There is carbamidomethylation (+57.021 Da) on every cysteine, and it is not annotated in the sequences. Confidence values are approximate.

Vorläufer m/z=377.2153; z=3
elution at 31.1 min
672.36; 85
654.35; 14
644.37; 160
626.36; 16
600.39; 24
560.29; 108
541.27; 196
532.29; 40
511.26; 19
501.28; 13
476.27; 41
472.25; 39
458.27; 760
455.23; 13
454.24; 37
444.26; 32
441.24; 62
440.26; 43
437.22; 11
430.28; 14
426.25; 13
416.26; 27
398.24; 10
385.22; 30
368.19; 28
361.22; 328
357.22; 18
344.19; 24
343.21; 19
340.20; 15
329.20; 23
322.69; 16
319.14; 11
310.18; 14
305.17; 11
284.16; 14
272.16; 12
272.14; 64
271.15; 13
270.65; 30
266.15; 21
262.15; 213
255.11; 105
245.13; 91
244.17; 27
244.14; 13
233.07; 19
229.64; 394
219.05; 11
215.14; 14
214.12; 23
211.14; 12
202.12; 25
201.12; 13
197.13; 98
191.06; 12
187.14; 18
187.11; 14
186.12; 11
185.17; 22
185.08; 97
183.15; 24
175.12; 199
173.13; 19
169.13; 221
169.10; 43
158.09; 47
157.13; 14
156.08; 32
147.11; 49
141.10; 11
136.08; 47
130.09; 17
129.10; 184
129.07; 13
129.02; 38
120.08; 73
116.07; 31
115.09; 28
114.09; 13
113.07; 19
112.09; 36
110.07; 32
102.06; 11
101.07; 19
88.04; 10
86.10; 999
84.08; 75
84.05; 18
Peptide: DRLSSLPVSR
Certainty: 0.99
Modifications: none
Mass error: -0.9 ppm
Explained intensity: 75%
Cleavages seen: 7 of 9
Measured neutral mass: 1128.624 Da
Stretches of unproven order: D1-R2, S5-L6
Ion assignments: 86.10 imm. L/I, 88.04 a1, 112.09 imm. R-NH3, 158.09 y1-NH3, 169.10 int. VS-H2O, 169.13 int. PV-CO, 173.13 int. LS-CO, 175.12 y1, 183.15 int. LP-CO, 187.11 int. VS, 197.13 int. PV, 201.12 int. LS, 211.14 int. LP, 229.64 y4++, 244.14 a2, 245.13 y2-NH3, 255.11 b2-NH3, 262.15 y2, 266.15 int. PVS-H2O, 272.14 b2, 284.16 int. PVS, 343.21 y3-H2O, 344.19 y3-NH3, 357.22 a3, 361.22 y3, 368.19 b3-NH3, 385.22 b3, 440.26 y4-H2O, 441.24 y4-NH3, 444.26 a4, 454.24 b4-H2O, 458.27 y4, 472.25 b4, 541.27 b5-H2O, 644.37 a6, 654.35 b6-H2O, 672.36 b6

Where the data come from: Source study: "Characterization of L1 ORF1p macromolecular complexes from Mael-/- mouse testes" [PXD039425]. Source organism: Mus musculus. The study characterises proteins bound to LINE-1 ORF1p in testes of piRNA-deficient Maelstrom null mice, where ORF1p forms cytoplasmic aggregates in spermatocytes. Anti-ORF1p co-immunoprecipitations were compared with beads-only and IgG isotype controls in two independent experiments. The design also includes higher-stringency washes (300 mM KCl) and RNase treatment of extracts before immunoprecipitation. Sample conditions: strain: C57BL/6; material: testis extract; genotype: Mael knockout; time: 3 months of age; treatment: anti-ORF1p immunoprecipitation; extract: 300 mM KCl wash; rnase treatment: none. Digestion: trypsin. Instrument: Q Exactive; fragmentation: HCD.